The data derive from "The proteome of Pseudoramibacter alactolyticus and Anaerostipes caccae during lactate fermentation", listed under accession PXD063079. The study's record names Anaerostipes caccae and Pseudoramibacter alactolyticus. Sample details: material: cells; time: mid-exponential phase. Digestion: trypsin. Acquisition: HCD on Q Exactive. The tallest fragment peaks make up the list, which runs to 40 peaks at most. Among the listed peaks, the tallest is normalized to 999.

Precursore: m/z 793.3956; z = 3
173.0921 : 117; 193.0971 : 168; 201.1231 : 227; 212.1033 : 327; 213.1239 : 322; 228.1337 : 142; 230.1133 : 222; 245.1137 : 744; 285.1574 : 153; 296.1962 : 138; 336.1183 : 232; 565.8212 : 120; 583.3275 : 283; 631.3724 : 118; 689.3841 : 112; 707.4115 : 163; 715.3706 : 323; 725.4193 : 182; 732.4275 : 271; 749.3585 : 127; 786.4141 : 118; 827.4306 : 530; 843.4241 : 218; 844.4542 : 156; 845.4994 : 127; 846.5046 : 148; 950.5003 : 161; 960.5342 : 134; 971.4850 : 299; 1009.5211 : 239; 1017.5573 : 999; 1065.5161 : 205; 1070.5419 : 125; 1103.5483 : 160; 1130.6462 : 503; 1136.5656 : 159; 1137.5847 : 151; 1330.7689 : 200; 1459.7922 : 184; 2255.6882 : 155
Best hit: ATGMDTDVQESLLGDITENLKK
Confidence: 0.99
Other possibilities: none
Precursor mass error: -1.4 ppm
Species: Anaerostipes caccae
Observed mass: 2377.165 Da
Order not fixed by the main ion series: A1-T2, D5-Q9, S11-L12, E18-K22
Marked peaks:
ion	m/z
y5	631.3724
y6	732.4275
y7	845.4994
y8	960.5342
y9	1017.5573
y10	1130.6462
y10++	565.8212
y12	1330.7689
y13	1459.7922
y18++	1009.5211
y20++	1103.5483
b2	173.0921
b3	230.1133
b3-H2O	212.1033